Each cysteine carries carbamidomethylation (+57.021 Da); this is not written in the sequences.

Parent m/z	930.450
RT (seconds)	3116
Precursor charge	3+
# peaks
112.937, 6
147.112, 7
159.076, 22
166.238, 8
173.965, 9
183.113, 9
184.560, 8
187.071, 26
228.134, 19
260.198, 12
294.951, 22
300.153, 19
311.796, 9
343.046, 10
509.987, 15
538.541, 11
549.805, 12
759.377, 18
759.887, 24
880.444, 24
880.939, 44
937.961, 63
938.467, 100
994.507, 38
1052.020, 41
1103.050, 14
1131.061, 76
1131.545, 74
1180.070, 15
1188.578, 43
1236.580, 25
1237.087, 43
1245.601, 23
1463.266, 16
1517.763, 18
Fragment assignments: 147.112: y1 +K, 260.198: y2 +L, 1517.763: y14, 759.377: y14 2+, 880.444: y16 2+ +LE, 937.961: y17 2+ +D, 994.507: y18 2+ +I, 1052.020: y19 2+ +D, 1131.061: y21 2+ +GT, 187.071: b2 +DA, 300.153: b3 +L, 1236.580: y23-NH3 2+, 159.076: a2, 228.134: int LN, 880.939: y16 2+ isotope, 938.467: y17 2+ isotope, 1237.087: y23-NH3 2+ isotope
Putative peptide: DALNNGTDIDLESGEFHSNDVATLLK via the M+1 peak
Probability correct: 70%
Alternatives: DALNN[Deamidated]GTDIDLESGEFHSNDVATLLK [15%]
Protein match: Rho GTPase-activating protein 19 (ARHGAP19, Q14CB8); Protein's organism: Homo sapiens; Neutral mass: 2788.328 Da (M+1 peak)

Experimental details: Organism(s): Homo sapiens. Digested with trypsin. Frag. method: HCD.